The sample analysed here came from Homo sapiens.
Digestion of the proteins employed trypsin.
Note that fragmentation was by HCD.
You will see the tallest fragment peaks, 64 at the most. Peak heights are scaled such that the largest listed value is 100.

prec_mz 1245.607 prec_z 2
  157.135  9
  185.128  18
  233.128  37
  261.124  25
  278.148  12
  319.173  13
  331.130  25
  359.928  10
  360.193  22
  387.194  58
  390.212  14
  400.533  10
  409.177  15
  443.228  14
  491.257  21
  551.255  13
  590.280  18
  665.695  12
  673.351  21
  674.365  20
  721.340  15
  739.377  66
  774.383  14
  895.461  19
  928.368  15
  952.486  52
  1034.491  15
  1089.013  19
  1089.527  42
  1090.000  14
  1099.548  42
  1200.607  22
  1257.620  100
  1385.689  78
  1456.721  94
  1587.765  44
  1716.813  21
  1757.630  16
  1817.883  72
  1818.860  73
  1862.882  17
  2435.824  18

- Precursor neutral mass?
  Applying (m/z − 1.00728) × 2 yields 2489.199 Da.

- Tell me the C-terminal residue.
  R = arginine.

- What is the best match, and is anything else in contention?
  1. ALEPYVTEMAQGTFGGVFTTAGSR (0.99)

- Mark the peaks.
  1257.620	y13
1456.721	y15
1385.689	y14
1817.883	y18
739.377	y7
952.486	y10
1587.765	y16
1099.548	y11
233.128	int. PY-CO
261.124	int. PY
1200.607	y12
360.193	int. PYV
491.257	y5
673.351	b6
1716.813	y17
895.461	y9
1089.013	y21^2+
590.280	int. PYVTE
185.128	b2
1034.491	b9
390.212	y4
319.173	y3
157.135	a2

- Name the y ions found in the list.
  y3, y4, y5, y7, y9, y10, y11, y12, y13, y14, y15, y16, y17, y18 and y21.